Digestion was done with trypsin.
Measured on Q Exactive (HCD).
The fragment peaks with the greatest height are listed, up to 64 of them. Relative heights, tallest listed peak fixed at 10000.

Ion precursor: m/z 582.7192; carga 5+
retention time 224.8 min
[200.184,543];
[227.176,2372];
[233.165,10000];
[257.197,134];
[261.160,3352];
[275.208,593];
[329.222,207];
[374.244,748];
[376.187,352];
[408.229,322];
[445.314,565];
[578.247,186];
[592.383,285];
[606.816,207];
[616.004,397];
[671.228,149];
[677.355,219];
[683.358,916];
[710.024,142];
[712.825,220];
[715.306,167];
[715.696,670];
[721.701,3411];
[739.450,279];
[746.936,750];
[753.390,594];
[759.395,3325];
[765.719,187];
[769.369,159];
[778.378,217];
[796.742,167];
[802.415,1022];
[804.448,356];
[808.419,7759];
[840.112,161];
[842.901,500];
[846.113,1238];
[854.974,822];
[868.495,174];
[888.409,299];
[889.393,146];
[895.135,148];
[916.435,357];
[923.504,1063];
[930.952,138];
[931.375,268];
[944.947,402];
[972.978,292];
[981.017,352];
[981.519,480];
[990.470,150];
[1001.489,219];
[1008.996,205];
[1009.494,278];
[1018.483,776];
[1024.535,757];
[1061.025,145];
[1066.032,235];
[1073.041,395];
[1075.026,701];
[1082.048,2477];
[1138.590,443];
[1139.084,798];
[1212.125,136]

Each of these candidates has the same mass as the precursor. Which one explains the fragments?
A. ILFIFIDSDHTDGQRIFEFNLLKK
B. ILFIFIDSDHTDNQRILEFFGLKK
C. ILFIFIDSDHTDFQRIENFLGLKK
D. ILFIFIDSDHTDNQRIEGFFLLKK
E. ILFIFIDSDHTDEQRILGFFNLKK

Final answer: B, ILFIFIDSDHTDNQRILEFFGLKK. Ion types: b and y; matched: 20 for A, 23 for B, 21 for C, 19 for D and 19 for E.

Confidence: 99%
What each peak is:
- 227.176: b2
- 233.165: internal-LF-28
- 257.197: y2-18
- 261.160: internal-LF
- 275.208: y2
- 374.244: b3
- 376.187: internal-FID
- 408.229: internal-FIF
- 445.314: y4
- 592.383: y5
- 616.004: y15^3
- 683.358: y17^3
- 721.701: y18^3
- 739.450: y6
- 746.936: y12^2
- 759.395: y19^3
- 804.448: y13^2
- 808.419: y20^3
- 846.113: y21^3
- 854.974: y14^2
- 868.495: y7
- 895.135: y22^3
- 923.504: y15^2
- 981.017: y16^2
- 981.519: y16^2 13C
- 1024.535: y17^2
- 1073.041: y18-18^2
- 1082.048: y18^2
- 1138.590: y19^2
- 1139.084: y19^2 13C
- 1212.125: y20^2